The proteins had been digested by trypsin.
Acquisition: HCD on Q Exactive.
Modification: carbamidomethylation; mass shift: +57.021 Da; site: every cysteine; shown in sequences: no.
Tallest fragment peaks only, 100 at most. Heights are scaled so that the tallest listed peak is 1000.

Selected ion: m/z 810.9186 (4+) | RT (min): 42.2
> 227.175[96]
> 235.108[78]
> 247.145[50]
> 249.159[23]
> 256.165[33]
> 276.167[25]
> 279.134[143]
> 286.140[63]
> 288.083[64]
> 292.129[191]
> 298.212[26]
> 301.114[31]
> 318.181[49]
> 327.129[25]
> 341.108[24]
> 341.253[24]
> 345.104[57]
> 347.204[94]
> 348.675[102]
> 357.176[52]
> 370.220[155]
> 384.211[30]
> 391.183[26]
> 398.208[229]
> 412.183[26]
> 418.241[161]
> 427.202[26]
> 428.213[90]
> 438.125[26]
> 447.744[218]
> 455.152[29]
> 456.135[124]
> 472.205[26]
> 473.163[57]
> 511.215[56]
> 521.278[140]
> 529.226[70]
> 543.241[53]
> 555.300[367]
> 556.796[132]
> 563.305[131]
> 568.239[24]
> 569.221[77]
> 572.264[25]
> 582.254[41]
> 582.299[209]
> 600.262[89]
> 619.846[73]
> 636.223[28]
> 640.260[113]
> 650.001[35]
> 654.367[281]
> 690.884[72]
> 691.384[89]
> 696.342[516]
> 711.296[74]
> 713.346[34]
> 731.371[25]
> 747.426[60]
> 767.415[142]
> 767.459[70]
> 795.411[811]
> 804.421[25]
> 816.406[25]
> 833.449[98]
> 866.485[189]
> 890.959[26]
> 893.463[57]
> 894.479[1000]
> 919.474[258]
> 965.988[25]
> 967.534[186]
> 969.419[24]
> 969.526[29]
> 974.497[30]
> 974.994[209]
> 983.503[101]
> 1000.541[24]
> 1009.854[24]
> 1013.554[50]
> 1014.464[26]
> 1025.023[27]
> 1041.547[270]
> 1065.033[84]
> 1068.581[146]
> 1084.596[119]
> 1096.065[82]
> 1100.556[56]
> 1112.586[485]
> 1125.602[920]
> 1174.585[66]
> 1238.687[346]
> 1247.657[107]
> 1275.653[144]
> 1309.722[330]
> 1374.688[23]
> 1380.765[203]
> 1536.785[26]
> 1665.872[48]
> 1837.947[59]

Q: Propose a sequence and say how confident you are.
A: RVNPDNVVFAYQGDGDLAAIGTAEIVHAATR (confident, 99%)

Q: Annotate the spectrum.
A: 276.167 -> y2; 347.204 -> y3; 418.241 -> y4; 555.300 -> y5; 654.367 -> y6; 767.459 -> y7; 967.534 -> y9; 1068.581 -> y10; 1125.602 -> y11; 563.305 -> y11^2; 1238.687 -> y12; 619.846 -> y12^2; 1309.722 -> y13; 1380.765 -> y14; 690.884 -> y14^2; 747.426 -> y15^2; 833.449 -> y17^2; 890.959 -> y18^2; 1837.947 -> y19; 919.474 -> y19^2; 983.503 -> y20^2; 1065.033 -> y21^2; 1100.556 -> y22^2; 370.220 -> b3; 582.299 -> b5; 696.342 -> b6; 348.675 -> b6^2; 795.411 -> b7; 398.208 -> b7^2; 894.479 -> b8; 447.744 -> b8^2; 1041.547 -> b9; 521.278 -> b9^2; 1112.586 -> b10; 556.796 -> b10^2; 1275.653 -> b11; 974.497 -> y20-18^2; 974.994 -> y20-17^2; 767.415 -> a7; 866.485 -> a8; 1013.554 -> a9; 1084.596 -> a10; 1247.657 -> a11; 235.108 -> int. AY; 247.145 -> int. VF; 256.165 -> int. LAA; 286.140 -> int. GDL; 288.083 -> int. DGD; 292.129 -> int. YQ; 301.114 -> int. QGD; 318.181 -> int. VFA; 327.129 -> int. NPD; 345.104 -> int. GDGD; 357.176 -> int. GDLA; 428.213 -> int. DNVV; 691.384 -> y14^2 isotope

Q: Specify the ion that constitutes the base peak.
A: The ion at m/z 894.479 is b8, corresponding to the first 8 residues (RVNPDNVV), charge 1+.